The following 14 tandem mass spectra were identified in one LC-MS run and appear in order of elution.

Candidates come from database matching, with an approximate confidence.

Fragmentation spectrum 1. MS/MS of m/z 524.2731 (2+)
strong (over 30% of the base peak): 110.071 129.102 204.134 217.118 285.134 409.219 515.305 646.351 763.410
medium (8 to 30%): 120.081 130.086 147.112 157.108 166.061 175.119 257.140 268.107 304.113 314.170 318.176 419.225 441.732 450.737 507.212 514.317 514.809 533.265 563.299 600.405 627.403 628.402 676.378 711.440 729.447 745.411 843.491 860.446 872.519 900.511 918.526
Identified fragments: y1 +R = 175.119, y4 +YQP = 563.299, y5 +I = 676.378, y6 +S = 763.410, y7^2 +H = 450.737, b2 +FH = 285.134, y1-H2O = 157.108, y7-H2O^2 = 441.732, a2 = 257.140, imm. H = 110.071, imm. F = 120.081
Assignment: FHSIYQPR
Conf.: highly likely
Could also be: FHSLYQPR [less likely]
Monoisotopic mass: 1046.5298 Da
Residues whose order the peaks leave open: Y5-P7

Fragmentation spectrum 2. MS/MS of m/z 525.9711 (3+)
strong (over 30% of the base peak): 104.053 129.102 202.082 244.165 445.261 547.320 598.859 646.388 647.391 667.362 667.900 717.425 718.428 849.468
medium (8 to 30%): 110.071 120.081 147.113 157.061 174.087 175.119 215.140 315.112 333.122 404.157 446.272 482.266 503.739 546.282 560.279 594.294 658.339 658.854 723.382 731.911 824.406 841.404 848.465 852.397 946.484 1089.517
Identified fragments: y1 +R = 175.119, y10^2 = 598.859, y11^3 +H = 445.261, y12^2 +E = 731.911, a2 = 215.140, imm. H = 110.071
Assignment: LEHNRPVTEVLLR
Conf.: highly likely
Monoisotopic mass: 1574.8893 Da
Residues whose order the peaks leave open: N4-L12
Likely interfering peptide: NSMAVTALSR, 2+, precursor 525.27. Ions: b2 = 202.082, b3 = 333.122, b4 = 404.157, y4 = 446.272, y5 = 547.320, y6 = 646.388, y7 = 717.425, y8 = 848.465

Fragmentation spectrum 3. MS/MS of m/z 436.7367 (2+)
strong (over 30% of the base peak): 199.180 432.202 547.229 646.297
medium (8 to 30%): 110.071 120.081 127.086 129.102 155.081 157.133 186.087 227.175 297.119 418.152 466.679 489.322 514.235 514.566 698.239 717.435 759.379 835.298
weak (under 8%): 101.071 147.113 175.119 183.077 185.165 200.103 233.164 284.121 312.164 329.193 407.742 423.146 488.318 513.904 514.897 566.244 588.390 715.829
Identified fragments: y1 +R = 175.119, y3 +PG = 329.193, y4 +C = 432.202, y5 +D = 547.229, y6 +V = 646.297, y7 +L = 759.379, b2 +IL = 227.175, y3-NH3 = 312.164, a2 = 199.180, PG-CO internal = 127.086, PG internal = 155.081
Assignment: ILVDCPGR
Conf.: almost certain
Monoisotopic mass: 871.4586 Da
Residues whose order the peaks leave open: P6-G7

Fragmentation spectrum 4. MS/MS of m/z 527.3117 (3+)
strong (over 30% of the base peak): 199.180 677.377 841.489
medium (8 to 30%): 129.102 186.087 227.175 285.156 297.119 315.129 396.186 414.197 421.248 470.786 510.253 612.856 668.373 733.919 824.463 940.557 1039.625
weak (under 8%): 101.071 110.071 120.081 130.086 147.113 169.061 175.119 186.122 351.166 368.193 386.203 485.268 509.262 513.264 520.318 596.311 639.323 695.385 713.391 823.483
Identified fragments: y1 +K = 147.113, y7 = 841.489, y7^2 = 421.248, y8 +V = 940.557, y8^2 = 470.786, y9 +V = 1039.625, y9^2 = 520.318, y11^2 +GQ = 612.856, y12^2 +E = 677.377, y13^2 +I = 733.919, b2 +LI = 227.175, y1-H2O = 129.102, y1-NH3 = 130.086, y7-H2O = 823.483, y7-NH3 = 824.463, y12-H2O^2 = 668.373, a2 = 199.180, GQ internal = 186.087, GQV internal = 285.156, EGQ-H2O internal = 297.119, EGQ internal = 315.129, EGQV internal = 414.197, PERVN internal = 596.311, PERVNV internal = 695.385, imm. Q = 101.071
Assignment: LIEGQVVPERVNVK
Conf.: almost certain
Monoisotopic mass: 1578.9093 Da
Residues whose order the peaks leave open: G4-Q5, P8-V13

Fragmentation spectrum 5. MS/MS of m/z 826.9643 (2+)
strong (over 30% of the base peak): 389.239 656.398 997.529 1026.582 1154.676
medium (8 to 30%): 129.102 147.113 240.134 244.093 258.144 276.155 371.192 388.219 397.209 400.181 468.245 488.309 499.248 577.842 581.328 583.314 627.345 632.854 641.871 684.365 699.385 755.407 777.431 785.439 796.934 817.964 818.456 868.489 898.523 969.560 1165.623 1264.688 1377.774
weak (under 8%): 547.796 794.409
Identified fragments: y1 +K = 147.113, y2 +E = 276.155, y3 +L = 389.239, y4 +V = 488.309, y6 +PA = 656.398, y7 +E = 785.439, y8 +I = 898.523, y9 +A = 969.560, y10 +G = 1026.582, y11 +K = 1154.676, y11^2 = 577.842, y12^2 +Q = 641.871, y13^2 +D = 699.385, y15^2 +GV = 777.431, b4 = 371.192, b5 +Q = 499.248, b6 +K = 627.345, b7 +G = 684.365, b8 +A = 755.407, b9 +I = 868.489, b10 +E = 997.529, b11^2 +P = 547.796, b12 +A = 1165.623, b12^2 = 583.314, b13 +V = 1264.688, b14 +L = 1377.774, y2-H2O = 258.144, a2 = 129.102, p-H2O^2 = 817.964, p-NH3^2 = 818.456, DQ internal = 244.093, EPAV internal = 397.209, GVDQ internal = 400.181
Assignment: VGVDQKGAIEPAVLEK
Conf.: almost certain
Monoisotopic mass: 1651.9145 Da
Residues whose order the peaks leave open: G2-V3

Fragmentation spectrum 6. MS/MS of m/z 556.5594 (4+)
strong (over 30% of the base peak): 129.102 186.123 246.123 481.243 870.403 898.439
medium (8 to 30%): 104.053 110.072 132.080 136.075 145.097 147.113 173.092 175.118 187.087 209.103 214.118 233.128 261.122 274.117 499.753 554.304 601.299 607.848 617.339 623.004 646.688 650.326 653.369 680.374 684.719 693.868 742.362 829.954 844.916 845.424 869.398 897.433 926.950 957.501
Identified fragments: y1 +R = 175.118, y12^2 = 680.374, y14^2 +WL = 829.954, y16^3 +HA = 623.004, y17^3 +A = 646.688, b2 +TA = 173.092, a2 = 145.097, imm. H = 110.072
Assignment: TAIAHAWLTEGSGRITINRR
Conf.: highly likely
Monoisotopic mass: 2222.2032 Da
Residues whose order the peaks leave open: T1-A2, H5-A6, W7-L8, T9-R19

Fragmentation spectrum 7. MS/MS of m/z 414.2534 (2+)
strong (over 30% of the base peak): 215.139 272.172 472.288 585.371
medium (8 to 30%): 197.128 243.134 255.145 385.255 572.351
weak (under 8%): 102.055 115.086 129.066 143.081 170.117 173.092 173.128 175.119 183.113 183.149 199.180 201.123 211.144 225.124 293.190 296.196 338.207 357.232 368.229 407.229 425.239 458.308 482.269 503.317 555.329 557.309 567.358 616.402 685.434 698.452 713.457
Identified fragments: y1 +R = 175.119, y2 +P = 272.172, y3 +I = 385.255, y4 +S = 472.288, y5 +L = 585.371, y5^2 = 293.190, y6 +I = 698.452, b2 +EI = 243.134, y2-NH3 = 255.145, y3-NH3 = 368.229, y5-H2O = 567.358, b2-H2O = 225.124, b3-H2O = 338.207, b4-H2O = 425.239, a1 = 102.055, a2 = 215.139, LS-CO internal = 173.128, LS-H2O internal = 183.113, IP-CO internal = 183.149, LS internal = 201.123, IP internal = 211.144
Assignment: EILSIPR
Conf.: almost certain
Monoisotopic mass: 826.4913 Da
Residues whose order the peaks leave open: none

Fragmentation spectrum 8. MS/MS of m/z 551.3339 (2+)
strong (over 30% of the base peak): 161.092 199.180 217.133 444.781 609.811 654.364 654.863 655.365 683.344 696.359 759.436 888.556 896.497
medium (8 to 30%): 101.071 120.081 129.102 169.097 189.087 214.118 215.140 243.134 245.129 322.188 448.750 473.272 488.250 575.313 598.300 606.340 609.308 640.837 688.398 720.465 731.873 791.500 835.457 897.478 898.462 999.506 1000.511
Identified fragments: y6 = 720.465, y7 +A = 791.500, y8 +P = 888.556, y8^2 = 444.781, b2 +VN = 214.118, y1-H2O = 129.102
Assignment: VNPALLYALK
Conf.: highly likely
Monoisotopic mass: 1100.6594 Da
Residues whose order the peaks leave open: V1-N2, L5-K10
Likely interfering peptide: LEQPTWHALAESLR, 3+, precursor 550.96. Ions: b2 = 243.134, y5 = 575.313, y6 = 688.398, y7 = 759.436, y8 = 896.497

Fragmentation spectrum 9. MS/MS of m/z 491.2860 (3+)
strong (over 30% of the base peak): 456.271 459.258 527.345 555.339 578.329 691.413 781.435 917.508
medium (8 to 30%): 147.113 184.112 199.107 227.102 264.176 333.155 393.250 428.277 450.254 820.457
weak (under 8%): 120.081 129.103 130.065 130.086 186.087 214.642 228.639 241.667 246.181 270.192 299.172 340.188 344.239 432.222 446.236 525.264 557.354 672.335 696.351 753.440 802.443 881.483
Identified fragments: y1 +K = 147.113, y2 +V = 246.181, y3 +F = 393.250, y5 +GQ = 578.329, y6 +L = 691.413, y7 +E = 820.457, y8 +P = 917.508, y8^2 = 459.258, b2 +RI = 270.192, b3 +W = 456.271, b3^2 = 228.639, b4 +V = 555.339, b6 +PE = 781.435, y1-H2O = 129.103, y1-NH3 = 130.086, y7-H2O = 802.443, y8-H2O^2 = 450.254, a3 = 428.277, a4 = 527.345, a6 = 753.440, GQ internal = 186.087, PE-CO internal = 199.107, PE internal = 227.102, LGQ internal = 299.172, GQF internal = 333.155, PEL internal = 340.188, GQFV internal = 432.222, LGQF internal = 446.236, PELGQ internal = 525.264, PELGQF internal = 672.335, imm. F = 120.081
Assignment: RIWVPELGQFVK
Conf.: almost certain
Monoisotopic mass: 1470.8347 Da
Residues whose order the peaks leave open: R1-I2, G8-Q9

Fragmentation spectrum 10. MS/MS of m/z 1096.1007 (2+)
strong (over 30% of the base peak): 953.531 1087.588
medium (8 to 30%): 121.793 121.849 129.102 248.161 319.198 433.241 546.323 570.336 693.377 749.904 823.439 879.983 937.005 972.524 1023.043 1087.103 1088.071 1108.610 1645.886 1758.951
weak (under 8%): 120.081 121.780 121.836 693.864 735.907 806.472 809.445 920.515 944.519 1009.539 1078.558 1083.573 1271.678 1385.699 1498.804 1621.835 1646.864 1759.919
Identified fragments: y2 +TK = 248.161, y3 +A = 319.198, y4 +N = 433.241, y5 +I = 546.323, y7 +LF = 806.472, y8 +N = 920.515, y9 +Y = 1083.573, y15 = 1621.835, y17^2 +KR = 953.531, b5 = 570.336, b10 = 1009.539, b11 +V = 1108.610, b12 +Y = 1271.678, b13 +N = 1385.699, b14 +L = 1498.804, b14^2 = 749.904, b15 +F = 1645.886, b15^2 = 823.439, b16 +I = 1758.951, b16^2 = 879.983, b17^2 +N = 937.005, b18^2 +A = 972.524, b19^2 +T = 1023.043, y1-H2O = 129.102, y16-H2O = 1759.919, y17-H2O^2 = 944.519, p-H2O^2 = 1087.103, p-NH3^2 = 1087.588, imm. F = 120.081
Assignment: LGDKRPAAEAVYNLFINATK
Conf.: almost certain
Monoisotopic mass: 2190.1797 Da
Residues whose order the peaks leave open: L1-D3, K4-R5, P6-A10

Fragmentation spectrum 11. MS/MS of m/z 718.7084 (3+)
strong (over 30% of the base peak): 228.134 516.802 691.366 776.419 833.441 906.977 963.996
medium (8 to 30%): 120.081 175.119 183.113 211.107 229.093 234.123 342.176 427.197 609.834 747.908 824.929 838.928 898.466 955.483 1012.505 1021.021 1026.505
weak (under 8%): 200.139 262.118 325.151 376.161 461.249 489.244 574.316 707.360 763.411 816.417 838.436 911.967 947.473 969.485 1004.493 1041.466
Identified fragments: y1 +R = 175.119, y7 = 763.411, y9^2 +LR = 516.802, y10^2 +D = 574.316, y11^2 +A = 609.834, y12^2 +Y = 691.366, y13^2 +L = 747.908, y14^2 +G = 776.419, y15^2 +N = 833.441, y16^2 +F = 906.977, y17^2 +N = 963.996, y18^2 +N = 1021.021, b2 +LN = 228.134, b3 +N = 342.176, b4 +F = 489.244, y15-NH3^2 = 824.929, y16-NH3^2 = 898.466, y17-NH3^2 = 955.483, y18-NH3^2 = 1012.505, b2-NH3 = 211.107, b3-NH3 = 325.151, a2 = 200.139, a4 = 461.249, NN internal = 229.093, NF-CO internal = 234.123, NF internal = 262.118, NNF internal = 376.161, imm. F = 120.081
Assignment: LNNFNGLYADLRGTTLCLR
Conf.: almost certain
Monoisotopic mass: 2153.1052 Da
Residues whose order the peaks leave open: L11-R12, G13-L18

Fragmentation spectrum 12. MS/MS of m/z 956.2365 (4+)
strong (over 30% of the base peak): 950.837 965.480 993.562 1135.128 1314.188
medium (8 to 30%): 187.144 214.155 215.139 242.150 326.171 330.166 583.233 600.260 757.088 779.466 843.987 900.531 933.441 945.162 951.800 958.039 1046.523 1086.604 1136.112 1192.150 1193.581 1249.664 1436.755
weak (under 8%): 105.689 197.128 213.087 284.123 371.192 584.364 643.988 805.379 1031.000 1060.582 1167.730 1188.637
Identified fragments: y8 = 805.379, y9 +Q = 933.441, y10 +I = 1046.523, y19^2 = 965.480, y19^3 = 643.988, y20^2 +M = 1031.000, y23^2 +PDL = 1193.581, b2 +TL = 215.139, b3 +D = 330.166, b9 = 1060.582, b10 +Q = 1188.637, b12 +FT = 1436.755, b2-H2O = 197.128, a2 = 187.144, PAD internal = 284.123, PDL internal = 326.171
Assignment: TLDLSFNRIQFTPDLMPADITGTDIIQDDSAGGKR
Conf.: highly likely
Monoisotopic mass: 3820.8942 Da
Residues whose order the peaks leave open: T1-L2, L4-I9, F11-T12, P13-L15, P17-I25, D28-R35

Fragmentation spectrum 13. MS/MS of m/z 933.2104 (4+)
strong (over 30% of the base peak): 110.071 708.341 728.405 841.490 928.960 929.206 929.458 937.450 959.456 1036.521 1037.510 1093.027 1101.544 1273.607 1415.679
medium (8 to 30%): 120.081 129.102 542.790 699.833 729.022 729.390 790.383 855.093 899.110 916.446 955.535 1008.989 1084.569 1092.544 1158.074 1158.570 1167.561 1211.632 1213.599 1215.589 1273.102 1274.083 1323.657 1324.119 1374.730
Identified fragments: y7 = 790.383, y8 +F = 937.450, y9 +V = 1036.521, y10 +M = 1167.561, y16^2 = 959.456, y17^2 +V = 1008.989, y18^2 +G = 1037.510, y19^2 +Q = 1101.544, y20^2 +I = 1158.074, y21^2 +D = 1215.589, y22^2 +D = 1273.102, b7 = 728.405, b8 +L = 841.490, b9 +N = 955.535, b10 +E = 1084.569, b10^2 = 542.790, b13 +TDD = 1415.679, b13^2 = 708.341, b20^2 = 1092.544, b22^2 +LE = 1213.599, b23^3 +H = 855.093, y1-H2O = 129.102, y19-NH3^2 = 1093.027, b13-NH3^2 = 699.833, b23-NH3^2 = 1273.607, p-NH3^4 = 928.960, imm. H = 110.071, imm. F = 120.081, p-NH3^4+i = 929.206, p-NH3^4+2i = 929.458, y20^2+i = 1158.570
Assignment: LRVNTGSLNETDDIQGVSHFLEHMVFNGSTHFK
Conf.: almost certain
Monoisotopic mass: 3728.8005 Da
Residues whose order the peaks leave open: L1-S7, S18-F20, L21-E22, N27-K33

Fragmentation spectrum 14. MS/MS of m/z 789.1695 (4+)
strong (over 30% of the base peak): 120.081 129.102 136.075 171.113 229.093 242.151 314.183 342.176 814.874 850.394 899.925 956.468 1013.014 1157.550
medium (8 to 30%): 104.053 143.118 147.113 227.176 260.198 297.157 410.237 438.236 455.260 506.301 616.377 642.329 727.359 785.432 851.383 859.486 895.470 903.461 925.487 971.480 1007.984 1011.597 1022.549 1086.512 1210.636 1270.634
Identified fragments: y1 +K = 147.113, y2 +I = 260.198, y8 = 859.486, y9 +Y = 1022.549, y11^2 +NF = 642.329, y17^2 = 1007.984, b2 +VA = 171.113, b3 +A = 242.151, y1-H2O = 129.102, y7-NH3 = 785.432, a2 = 143.118, APQ internal = 297.157, LAPQ internal = 410.237, imm. M = 104.053, imm. F = 120.081, imm. Y = 136.075
Assignment: VAALMEVLKLAPQEYVDNFYGDVKAEIK
Conf.: highly likely
Monoisotopic mass: 3152.6468 Da
Residues whose order the peaks leave open: V1-A2, L4-A11, P12-D17, N18-F19, G21-E26
Likely interfering peptide: GGNIILVAGDDAIADMLASRYCK, 3+, precursor 789.40. Ions: b3 = 229.093, b4 = 342.176, b5 = 455.260, y6 = 727.359, y8 = 971.480, y9 = 1086.512, y10 = 1157.550, y11 = 1270.634

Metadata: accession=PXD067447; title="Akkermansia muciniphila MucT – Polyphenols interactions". organism=Akkermansia muciniphila ATCC BAA-835. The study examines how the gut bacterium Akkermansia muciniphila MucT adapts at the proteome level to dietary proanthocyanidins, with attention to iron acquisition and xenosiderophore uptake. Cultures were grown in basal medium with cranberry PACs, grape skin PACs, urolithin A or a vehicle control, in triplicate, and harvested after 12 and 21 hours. Sample conditions: strain: MucT (ATCC BAA-835); material: cells; medium: basal medium; treatment: vehicle control; time: 21 h. The protease here was trypsin. MS instrument: Orbitrap Exploris 480 | fragmentation: HCD.